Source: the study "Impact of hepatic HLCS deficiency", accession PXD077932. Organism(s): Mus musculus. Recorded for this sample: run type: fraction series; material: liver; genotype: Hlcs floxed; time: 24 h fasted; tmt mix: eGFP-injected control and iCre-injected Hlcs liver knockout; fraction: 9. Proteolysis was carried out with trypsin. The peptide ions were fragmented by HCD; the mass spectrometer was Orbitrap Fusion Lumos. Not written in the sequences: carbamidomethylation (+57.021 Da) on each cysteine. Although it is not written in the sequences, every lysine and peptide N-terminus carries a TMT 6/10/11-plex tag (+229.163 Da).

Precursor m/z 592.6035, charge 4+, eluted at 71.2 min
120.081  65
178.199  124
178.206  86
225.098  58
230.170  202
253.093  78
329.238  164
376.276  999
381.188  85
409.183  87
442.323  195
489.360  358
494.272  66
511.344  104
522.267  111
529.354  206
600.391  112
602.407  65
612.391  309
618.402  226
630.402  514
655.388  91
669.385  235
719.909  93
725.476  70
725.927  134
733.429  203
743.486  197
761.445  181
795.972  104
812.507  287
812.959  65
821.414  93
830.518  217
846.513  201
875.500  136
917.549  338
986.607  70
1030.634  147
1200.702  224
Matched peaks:
| m/z | ion |
|---|---|
| 376.276 | y1 |
| 489.360 | y2 |
| 618.402 | y3 |
| 733.429 | y4 |
| 846.513 | y5 |
| 917.549 | y6 |
| 1030.634 | y7 |
| 719.909 | y11++ |
| 812.959 | y13++ |
| 329.238 | b1 |
| 442.323 | b2 |
| 529.354 | b3 |
| 630.402 | b4 |
| 743.486 | b5 |
| 830.518 | b6 |
| 986.607 | b8 |
| 1200.702 | b10 |
| 669.385 | b11++ |
| 725.927 | b12++ |
| 761.445 | b13++ |
| 875.500 | b15++ |
| 600.391 | y3-H2O |
| 511.344 | b3-H2O |
| 612.391 | b4-H2O |
| 725.476 | b5-H2O |
| 812.507 | b6-H2O |
| 602.407 | a4 |
| 225.098 | internal DH-CO |
| 253.093 | internal DH |
| 409.183 | internal GVDH |
| 230.170 | intact tag |
Proposed sequence: VISTLSVGVDHLALDEIK
Reliability: 99%
Modifications: only the fixed ones; Molecular formula: C101[13C]8H185N23[15N]2O32; Error: +0.9 ppm; Intensity explained: 89%; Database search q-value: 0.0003; Protein's organism: Mus musculus; Measured neutral mass: 2366.385 Da; Residues whose order the peaks leave open: V9-D10